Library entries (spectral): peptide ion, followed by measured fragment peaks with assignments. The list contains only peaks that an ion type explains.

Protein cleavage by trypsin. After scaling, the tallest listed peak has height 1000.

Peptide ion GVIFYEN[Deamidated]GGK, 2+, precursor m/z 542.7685
pico 129.101 intens. 1000 a2
pico 815.352 intens. 374 y7
pico 668.288 intens. 332 y6
pico 376.183 intens. 228 y4
pico 261.157 intens. 200 y3
pico 120.080 intens. 186 immonium F
pico 505.225 intens. 139 y5
pico 136.075 intens. 112 immonium Y
pico 147.110 intens. 106 y1
pico 928.444 intens. 104 y8
pico 157.094 intens. 82 b2
pico 270.181 intens. 75 b3
pico 487.214 intens. 66 y5-H2O
pico 797.345 intens. 38 y7-H2O
pico 204.135 intens. 32 y2
pico 358.171 intens. 31 y4-H2O
pico 910.445 intens. 30 y8-H2O
pico 242.186 intens. 23 a3
pico 650.279 intens. 21 y6-H2O
P(correct): 99%

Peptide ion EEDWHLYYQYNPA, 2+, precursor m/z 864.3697
pico 187.108 intens. 1000 y2
pico 136.075 intens. 307 immonium Y
pico 810.342 intens. 270 b6
pico 973.405 intens. 258 b7
pico 1136.471 intens. 195 b8
pico 1264.527 intens. 186 b9
pico 697.257 intens. 181 b5
pico 955.393 intens. 146 b7-H2O
pico 669.261 intens. 78 a5
pico 679.247 intens. 71 b5-H2O
pico 782.348 intens. 70 a6
pico 1541.637 intens. 69 b11
pico 301.151 intens. 68 y3
pico 1118.462 intens. 66 b8-H2O
pico 1427.588 intens. 64 b10
pico 110.071 intens. 55 immonium H
pico 1246.513 intens. 53 b9-H2O
pico 945.413 intens. 52 a7
pico 292.130 intens. 47 int(YQ)
pico 284.124 intens. 47 y3-NH3
pico 101.070 intens. 46 immonium Q
pico 1108.473 intens. 41 a8
pico 278.114 intens. 34 int(YN)
pico 1523.628 intens. 34 b11-H2O
pico 1236.531 intens. 25 a9
pico 1399.603 intens. 24 a10
pico 251.151 intens. 20 int(HL)
pico 437.229 intens. 19 int(WHL)
pico 1409.573 intens. 18 b10-H2O
pico 169.097 intens. 16 y2-H2O
pico 159.091 intens. 15 immonium W
pico 324.146 intens. 15 int(WH)
pico 414.215 intens. 15 int(HLY)
pico 231.098 intens. 13 a2
P(correct): 99%